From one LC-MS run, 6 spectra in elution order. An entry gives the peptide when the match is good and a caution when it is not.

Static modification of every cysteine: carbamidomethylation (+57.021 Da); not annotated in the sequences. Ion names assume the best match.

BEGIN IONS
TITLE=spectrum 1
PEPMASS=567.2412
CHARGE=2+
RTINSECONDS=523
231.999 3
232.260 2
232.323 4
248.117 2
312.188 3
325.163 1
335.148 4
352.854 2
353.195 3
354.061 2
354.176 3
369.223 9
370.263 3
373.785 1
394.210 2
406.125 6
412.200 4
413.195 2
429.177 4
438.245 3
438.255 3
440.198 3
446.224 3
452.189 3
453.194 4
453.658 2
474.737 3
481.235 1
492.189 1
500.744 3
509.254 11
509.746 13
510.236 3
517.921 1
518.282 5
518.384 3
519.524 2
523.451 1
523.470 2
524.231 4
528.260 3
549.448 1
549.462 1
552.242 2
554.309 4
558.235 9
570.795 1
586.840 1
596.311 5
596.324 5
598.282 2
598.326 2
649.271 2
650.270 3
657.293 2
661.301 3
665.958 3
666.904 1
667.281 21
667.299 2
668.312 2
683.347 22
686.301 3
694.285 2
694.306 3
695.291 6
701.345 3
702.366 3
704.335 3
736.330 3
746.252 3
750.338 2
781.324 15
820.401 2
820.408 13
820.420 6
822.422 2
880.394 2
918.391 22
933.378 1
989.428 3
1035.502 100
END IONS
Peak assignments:
- y7-H3PO4, 683.35
- y8, 918.39
- b8-H3PO4, 667.28
- y7, 781.32
- y8-H3PO4, 820.41
- precursor-H2O 2+, 558.24
- y3, 369.22
- y6-H3PO4, 596.31
- b4-H2O, 335.15
- y10-H3PO4 2+, 474.74
- y4-H3PO4, 438.25
- y9-H3PO4 2+, 446.22
- y9, 989.43
- y6, 694.29
Top hit: SGAHSSAS(ph)PPR (high, 90%); or SGAHSS(ph)ASPPR (very low, 5%)
PTMs: phosphorylation on S8; Chemical formula: C42H69N16O19P; Error: +1.4 ppm; Order not shown by the fragments: S1-G2, S6-S8, P9-R11

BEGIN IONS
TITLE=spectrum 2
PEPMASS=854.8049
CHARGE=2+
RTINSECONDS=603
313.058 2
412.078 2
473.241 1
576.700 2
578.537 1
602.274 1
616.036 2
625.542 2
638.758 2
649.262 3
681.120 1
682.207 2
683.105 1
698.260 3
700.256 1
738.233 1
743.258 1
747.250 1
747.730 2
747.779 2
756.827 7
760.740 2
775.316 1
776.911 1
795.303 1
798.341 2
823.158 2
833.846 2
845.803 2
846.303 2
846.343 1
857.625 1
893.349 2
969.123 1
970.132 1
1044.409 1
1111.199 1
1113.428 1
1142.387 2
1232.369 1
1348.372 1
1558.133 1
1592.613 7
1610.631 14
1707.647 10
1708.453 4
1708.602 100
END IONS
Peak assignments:
- precursor, 1708.60
- y13-H3PO4 2+, 698.26
- precursor-NH3 2+, 846.30
- y10, 1142.39
- precursor-H2O 2+, 845.80
- y5, 473.24
- y6, 602.27
- y13 2+, 747.25
- y10-H3PO4, 1044.41
- y13-H2O 2+, 738.23
- y8, 846.34
Top hit: SKPSS(ph)S(ph)EEDEGPGDK (very low, 35%); or SKPS(ph)SS(ph)EEDEGPGDK (very low, 30%); or S(ph)KPSSS(ph)EEDEGPGDK (very low, 20%)

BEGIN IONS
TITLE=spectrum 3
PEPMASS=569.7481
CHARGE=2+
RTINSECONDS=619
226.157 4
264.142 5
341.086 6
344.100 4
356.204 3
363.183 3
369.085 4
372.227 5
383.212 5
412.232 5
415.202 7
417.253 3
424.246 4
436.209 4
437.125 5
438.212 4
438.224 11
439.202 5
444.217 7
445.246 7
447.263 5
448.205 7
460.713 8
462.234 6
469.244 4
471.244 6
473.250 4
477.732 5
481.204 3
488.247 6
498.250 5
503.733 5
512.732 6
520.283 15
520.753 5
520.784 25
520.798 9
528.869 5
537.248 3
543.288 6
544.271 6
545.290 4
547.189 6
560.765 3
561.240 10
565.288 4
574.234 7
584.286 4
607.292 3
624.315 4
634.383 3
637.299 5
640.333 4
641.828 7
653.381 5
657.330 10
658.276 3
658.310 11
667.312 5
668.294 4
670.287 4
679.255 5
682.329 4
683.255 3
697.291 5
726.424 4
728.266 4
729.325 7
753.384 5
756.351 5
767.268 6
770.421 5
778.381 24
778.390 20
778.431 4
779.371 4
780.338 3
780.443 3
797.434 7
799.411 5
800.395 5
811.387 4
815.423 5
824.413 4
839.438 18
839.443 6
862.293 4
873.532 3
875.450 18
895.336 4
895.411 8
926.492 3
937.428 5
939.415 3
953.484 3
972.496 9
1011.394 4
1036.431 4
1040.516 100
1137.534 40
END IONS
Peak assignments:
- y8-H3PO4, 839.44
- y6, 657.33
- precursor-NH3 2+, 561.24
- a3, 341.09
- y5, 543.29
- b7, 767.27
- y3, 372.23
- precursor-H3PO4 2+, 520.75
- y7-NH3, 753.38
- y7, 770.42
- y8, 937.43
- b8, 895.34
- b3, 369.09
- y2-H2O, 226.16
- y9-H3PO4, 953.48
Top hit: SNS(ph)LNNGQPK (moderate, 70%); or S(ph)NSLNNGQPK (very low, 15%)

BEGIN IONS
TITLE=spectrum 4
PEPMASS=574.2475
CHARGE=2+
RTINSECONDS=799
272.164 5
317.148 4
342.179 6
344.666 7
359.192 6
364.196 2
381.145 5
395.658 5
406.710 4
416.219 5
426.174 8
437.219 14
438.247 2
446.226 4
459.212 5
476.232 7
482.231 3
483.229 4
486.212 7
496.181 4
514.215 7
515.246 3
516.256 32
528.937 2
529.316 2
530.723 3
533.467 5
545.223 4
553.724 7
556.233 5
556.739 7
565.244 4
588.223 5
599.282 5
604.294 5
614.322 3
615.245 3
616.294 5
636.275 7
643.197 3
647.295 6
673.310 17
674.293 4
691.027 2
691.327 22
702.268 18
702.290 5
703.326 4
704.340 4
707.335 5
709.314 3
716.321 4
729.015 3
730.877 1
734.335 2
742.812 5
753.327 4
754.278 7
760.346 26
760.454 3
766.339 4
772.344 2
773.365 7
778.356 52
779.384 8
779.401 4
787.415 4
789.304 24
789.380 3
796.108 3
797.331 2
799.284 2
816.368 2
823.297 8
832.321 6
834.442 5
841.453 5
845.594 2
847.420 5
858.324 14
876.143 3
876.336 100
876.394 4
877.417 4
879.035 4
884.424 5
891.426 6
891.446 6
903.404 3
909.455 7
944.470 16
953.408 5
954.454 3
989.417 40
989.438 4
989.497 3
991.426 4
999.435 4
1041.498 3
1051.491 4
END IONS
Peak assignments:
- b8, 876.34
- b8-H3PO4, 778.36
- b7-H2O, 691.33
- b8-H2O, 858.32
- b3, 272.16
- precursor-H2O 2+, 565.24
- b7, 709.31
- y5-H2O, 615.25
- b5, 515.25
Top hit: VTAQDHGS(ph)PR (moderate, 80%)

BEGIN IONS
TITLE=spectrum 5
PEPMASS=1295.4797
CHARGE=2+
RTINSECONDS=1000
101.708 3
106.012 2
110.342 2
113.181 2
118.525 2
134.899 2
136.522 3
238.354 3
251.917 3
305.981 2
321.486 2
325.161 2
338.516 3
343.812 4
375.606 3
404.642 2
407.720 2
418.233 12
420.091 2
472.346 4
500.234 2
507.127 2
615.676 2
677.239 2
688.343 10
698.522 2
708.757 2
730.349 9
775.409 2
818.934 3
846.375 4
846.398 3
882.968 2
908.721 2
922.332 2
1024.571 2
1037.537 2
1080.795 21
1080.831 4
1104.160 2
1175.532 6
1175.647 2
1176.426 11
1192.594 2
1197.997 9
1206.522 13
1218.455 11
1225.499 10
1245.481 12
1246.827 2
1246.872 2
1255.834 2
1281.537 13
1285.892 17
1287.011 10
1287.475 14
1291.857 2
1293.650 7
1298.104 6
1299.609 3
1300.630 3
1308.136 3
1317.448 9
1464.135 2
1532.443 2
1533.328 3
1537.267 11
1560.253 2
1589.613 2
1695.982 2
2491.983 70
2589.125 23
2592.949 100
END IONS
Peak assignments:
- y4, 418.23
- y21 2+, 1176.43
- y22-NH3 2+, 1218.46
- b12-H3PO4, 1317.45
- y11, 1175.53
- y8, 846.38
Top hit: HTPNTS(ph)DNEGS(ph)DTEVCGPNSPSK (very low, 20%); or HT(ph)PNTSDNEGS(ph)DTEVCGPNSPSK (very low, 10%); or HTPNT(ph)SDNEGS(ph)DTEVCGPNSPSK (very low, 10%); or HT(ph)PNTS(ph)DNEGSDTEVCGPNSPSK (very low, 10%)

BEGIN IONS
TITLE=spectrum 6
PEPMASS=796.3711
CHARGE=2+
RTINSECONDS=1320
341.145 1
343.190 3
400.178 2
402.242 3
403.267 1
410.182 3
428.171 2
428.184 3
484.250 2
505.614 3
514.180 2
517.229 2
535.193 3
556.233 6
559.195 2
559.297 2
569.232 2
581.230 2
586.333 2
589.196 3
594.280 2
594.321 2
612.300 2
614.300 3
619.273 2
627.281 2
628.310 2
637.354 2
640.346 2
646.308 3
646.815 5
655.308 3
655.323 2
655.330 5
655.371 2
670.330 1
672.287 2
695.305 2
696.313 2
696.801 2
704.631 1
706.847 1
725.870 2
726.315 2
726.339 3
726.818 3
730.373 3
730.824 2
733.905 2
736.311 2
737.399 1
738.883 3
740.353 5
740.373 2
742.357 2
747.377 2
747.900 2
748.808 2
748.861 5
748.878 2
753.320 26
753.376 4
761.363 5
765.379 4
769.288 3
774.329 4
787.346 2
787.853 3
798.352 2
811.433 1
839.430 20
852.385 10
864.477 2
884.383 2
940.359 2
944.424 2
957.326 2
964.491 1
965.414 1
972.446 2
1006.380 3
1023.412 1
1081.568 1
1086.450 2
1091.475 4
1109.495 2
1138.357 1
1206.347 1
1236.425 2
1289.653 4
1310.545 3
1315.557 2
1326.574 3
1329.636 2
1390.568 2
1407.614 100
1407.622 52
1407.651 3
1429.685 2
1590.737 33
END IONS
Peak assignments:
- y13, 1407.61
- y7, 753.32
- b8, 839.43
- y8, 852.39
- PDSQQ internal, 556.23
- b7, 740.35
- y7-H3PO4, 655.33
- y10-NH3, 1091.48
- precursor-NH3 2+, 787.85
- PDSQQV internal, 655.31
- y12, 1310.55
- y4, 402.24
- b6-H2O, 594.28
- y13-H2O 2+, 695.31
- precursor-H3PO4 2+, 747.38
- y13-NH3, 1390.57
- y5, 569.23
- y13-H3PO4 2+, 655.32
- b6, 612.30
- a8, 811.43
Top hit: ALPDSQQVPSS(ph)PASK (moderate, 80%); or ALPDSQQVPSSPAS(ph)K (very low, 10%); or ALPDSQQVPS(ph)SPASK (very low, 10%)

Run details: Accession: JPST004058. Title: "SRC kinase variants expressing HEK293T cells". Sample from Homo sapiens. Sample conditions: strain: HEK293T; material: cell lysate; extract: TiO2 phosphopeptide enrichment; genotype: GFP only (control). The peptides come from proteins digested with trypsin.